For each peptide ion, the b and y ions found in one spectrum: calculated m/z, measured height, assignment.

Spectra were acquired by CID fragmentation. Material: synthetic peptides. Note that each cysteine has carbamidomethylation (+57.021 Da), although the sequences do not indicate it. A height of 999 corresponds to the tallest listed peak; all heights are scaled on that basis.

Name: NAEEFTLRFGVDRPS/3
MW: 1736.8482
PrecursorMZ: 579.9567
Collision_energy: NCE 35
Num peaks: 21
186.087 50 b2
203.103 10 y2
315.130 40 b3
359.204 20 y3
389.198 10 y7^2+
444.173 50 b4
467.249 70 y8^2+
474.231 50 y4
481.241 120 b8^2+
523.791 60 y9^2+
554.775 40 b9^2+
573.299 40 y5
574.315 90 y10^2+
630.321 60 y6
632.820 40 b11^2+
647.849 250 y11^2+
712.370 430 y12^2+
768.384 70 b13^2+
777.389 999 y7
812.410 40 y14^2+
961.474 10 b8

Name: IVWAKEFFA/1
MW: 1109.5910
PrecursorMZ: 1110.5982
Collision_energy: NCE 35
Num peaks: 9
399.239 30 b3
470.276 100 b4
598.371 80 b5
641.329 80 y5
712.366 60 y6
727.414 300 b6
874.482 639 b7
898.446 160 y7
1021.551 999 b8

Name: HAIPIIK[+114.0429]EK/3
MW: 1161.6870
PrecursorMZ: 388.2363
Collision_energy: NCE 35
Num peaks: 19
147.113 30 y1
209.103 40 b2
210.124 100 b4^2+
259.650 80 y3^2+
266.666 70 b5^2+
276.155 240 y2
316.192 430 y4^2+
322.187 230 b3
323.208 150 b6^2+
372.734 40 y5^2+
419.240 480 b4
421.261 30 y6^2+
444.277 100 b7^2+
508.798 40 b8^2+
518.293 959 y3
532.324 999 b5
631.377 599 y4
645.408 160 b6
744.461 10 y5

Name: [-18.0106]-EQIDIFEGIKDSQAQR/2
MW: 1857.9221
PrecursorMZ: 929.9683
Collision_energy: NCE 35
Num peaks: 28
303.178 20 y2
353.182 130 b3
374.215 50 y3
468.209 779 b4
502.273 90 y4
566.291 60 y10^2+
581.293 460 b5
589.305 759 y5
639.826 260 y11^2+
696.367 699 y12^2+
704.332 609 y6
728.361 120 b6
753.881 220 y13^2+
810.423 100 y14^2+
832.427 859 y7
857.404 70 b7
914.425 70 b8
945.511 140 y8
1002.533 999 y9
1027.510 40 b9
1131.575 509 y10
1270.631 410 b11
1278.644 689 y11
1357.663 20 b12
1391.728 40 y12
1485.722 20 b13
1506.755 40 y13
1684.818 20 b15

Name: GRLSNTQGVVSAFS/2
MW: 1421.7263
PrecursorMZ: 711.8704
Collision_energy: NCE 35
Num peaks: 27
253.118 100 y2
324.155 20 y3
379.201 10 b7^2+
407.712 10 b8^2+
411.187 90 y4
414.246 30 b4
457.246 20 b9^2+
506.780 30 b10^2+
510.256 150 y5
528.289 50 b5
550.296 110 b11^2+
585.815 150 b12^2+
609.324 150 y6
629.337 50 b6
659.349 999 b13^2+
666.346 100 y7
683.360 450 y13^2+
757.395 100 b7
794.404 20 y8
814.417 20 b8
895.452 20 y9
913.485 300 b9
1009.495 10 y10
1012.553 370 b10
1099.585 90 b11
1170.623 190 b12
1209.611 20 y12

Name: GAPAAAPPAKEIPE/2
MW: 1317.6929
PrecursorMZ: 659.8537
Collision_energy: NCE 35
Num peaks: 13
245.113 390 y2
368.193 20 b5
439.230 100 b6
440.742 20 y8^2+
481.259 40 b11^2+
536.283 10 b7
537.801 140 b12^2+
586.327 80 b13^2+
595.824 60 y12^2+
880.477 140 y8
951.515 20 y9
961.510 40 b11
1074.594 999 b12

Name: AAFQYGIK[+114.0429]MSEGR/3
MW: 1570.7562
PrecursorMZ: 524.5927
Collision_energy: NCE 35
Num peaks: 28
175.119 20 y1
224.611 10 y4^2+
232.140 60 y2
290.150 70 b3
361.183 90 y3
411.200 709 y6^2+
418.208 70 b4
448.215 400 y4
467.742 140 y7^2+
496.253 519 y8^2+
497.261 290 b8^2+
562.781 140 b9^2+
577.785 480 y9^2+
579.255 390 y5
581.272 90 b5
606.297 40 b10^2+
638.293 60 b6
641.814 140 y10^2+
670.819 40 b11^2+
699.330 40 b12^2+
715.348 999 y11^2+
750.867 80 y12^2+
751.377 280 b7
821.393 40 y6
934.477 20 y7
991.499 10 y8
993.515 20 b8
1154.562 10 y9

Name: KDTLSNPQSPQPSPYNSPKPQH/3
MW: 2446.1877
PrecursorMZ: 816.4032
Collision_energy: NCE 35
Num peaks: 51
244.129 20 b2
303.672 20 y5^2+
345.177 20 b3
378.698 10 b7^2+
381.188 160 y3
404.209 10 y7^2+
458.261 40 b4
485.741 20 y8^2+
486.243 40 b9^2+
509.283 50 y4
534.267 500 y9^2+
545.293 90 b5
577.783 30 y10^2+
598.799 90 b11^2+
606.336 320 y5
626.309 999 y11^2+
647.325 40 b12^2+
659.336 300 b6
690.339 60 y12^2+
690.841 160 b13^2+
693.368 200 y6
738.865 869 y13^2+
756.389 60 b7
782.381 250 y14^2+
807.411 579 y7
820.899 10 b15^2+
846.410 40 y15^2+
877.921 90 b16^2+
884.447 250 b8
894.937 969 y16^2+
921.437 80 b17^2+
951.958 140 y17^2+
969.963 30 b18^2+
970.474 70 y8
971.479 559 b9
995.474 210 y18^2+
1034.011 130 b19^2+
1052.016 60 y19^2+
1067.527 749 y9
1068.532 380 b10
1102.540 190 y20^2+
1146.566 340 b21^2+
1154.559 80 y10
1160.054 290 y21^2+
1196.591 659 b11
1251.612 639 y11
1379.670 20 y12
1380.675 140 b13
1476.723 90 y13
1477.728 60 b14
1563.755 10 y14